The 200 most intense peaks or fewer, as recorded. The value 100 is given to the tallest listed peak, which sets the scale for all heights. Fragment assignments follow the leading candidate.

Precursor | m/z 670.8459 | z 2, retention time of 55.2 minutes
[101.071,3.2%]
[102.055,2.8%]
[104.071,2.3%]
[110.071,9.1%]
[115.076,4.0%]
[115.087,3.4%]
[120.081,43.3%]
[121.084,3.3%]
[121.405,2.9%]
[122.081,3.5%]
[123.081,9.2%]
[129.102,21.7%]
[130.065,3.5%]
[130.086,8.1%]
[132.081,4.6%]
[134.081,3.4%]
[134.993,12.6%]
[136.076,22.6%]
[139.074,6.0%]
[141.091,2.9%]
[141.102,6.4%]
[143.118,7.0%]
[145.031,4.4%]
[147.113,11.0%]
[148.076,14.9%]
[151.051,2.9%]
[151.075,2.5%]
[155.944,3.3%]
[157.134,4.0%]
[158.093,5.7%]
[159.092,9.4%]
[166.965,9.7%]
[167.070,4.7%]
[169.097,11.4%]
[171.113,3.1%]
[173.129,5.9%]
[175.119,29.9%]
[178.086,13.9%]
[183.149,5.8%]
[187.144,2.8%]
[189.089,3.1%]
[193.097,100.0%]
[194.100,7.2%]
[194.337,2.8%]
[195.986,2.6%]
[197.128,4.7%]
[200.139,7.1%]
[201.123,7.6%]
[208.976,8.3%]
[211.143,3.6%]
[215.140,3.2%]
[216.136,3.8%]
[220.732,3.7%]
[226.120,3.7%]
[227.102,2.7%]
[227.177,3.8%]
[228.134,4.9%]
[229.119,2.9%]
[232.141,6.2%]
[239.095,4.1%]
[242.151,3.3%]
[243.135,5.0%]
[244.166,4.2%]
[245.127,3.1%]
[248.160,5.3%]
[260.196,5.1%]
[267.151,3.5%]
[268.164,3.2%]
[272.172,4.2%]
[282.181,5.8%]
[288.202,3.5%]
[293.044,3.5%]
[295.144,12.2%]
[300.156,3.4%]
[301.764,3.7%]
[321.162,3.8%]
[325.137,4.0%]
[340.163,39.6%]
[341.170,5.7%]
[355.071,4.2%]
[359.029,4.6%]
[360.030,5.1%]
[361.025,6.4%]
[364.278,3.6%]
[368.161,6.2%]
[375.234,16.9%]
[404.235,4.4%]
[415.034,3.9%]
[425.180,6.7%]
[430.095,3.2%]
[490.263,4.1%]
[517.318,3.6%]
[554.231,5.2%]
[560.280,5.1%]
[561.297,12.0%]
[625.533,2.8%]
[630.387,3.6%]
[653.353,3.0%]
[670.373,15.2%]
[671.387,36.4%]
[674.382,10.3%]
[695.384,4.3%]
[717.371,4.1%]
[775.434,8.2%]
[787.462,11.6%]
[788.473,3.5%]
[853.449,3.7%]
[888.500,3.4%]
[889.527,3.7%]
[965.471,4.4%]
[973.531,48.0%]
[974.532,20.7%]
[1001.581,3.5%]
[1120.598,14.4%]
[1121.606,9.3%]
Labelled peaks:
193.097 a1
973.531 y9
120.081 Imm-F
340.163 a2
175.119 y1
136.076 Imm-Y
974.532 y9 13C
375.234 y3
1120.598 y10
561.297 y5
787.462 y7
674.382 y6
1121.606 y10 13C
201.123 int(LS)
194.100 a1 13C
425.180 b3
368.161 b2
173.129 int(LS-CO)
341.170 a2 13C
158.093 y1-NH3
243.135 int(EL)
490.263 y4
227.177 int(LL)
300.156 int(GEL)
121.084 Imm-F 13C
215.140 int(EL-CO)
245.127 y2-NH3
229.119 int(DL)
102.055 Imm-E
Suggested sequence: (+57.02)-YFGELLADLSR
Chance of being right: 0.85
Alternatives: other (prob. 0.15)
Modified residues: carbamidomethylation on the N-terminus
Chemical formula: C61H93N15O19
Error: +0.0 ppm
Matched intensity: 48%
Order taken from the database: L9-S10

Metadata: Cleavage enzyme: trypsin. The mass spectrometer used for acquisition was Q Exactive HF-X.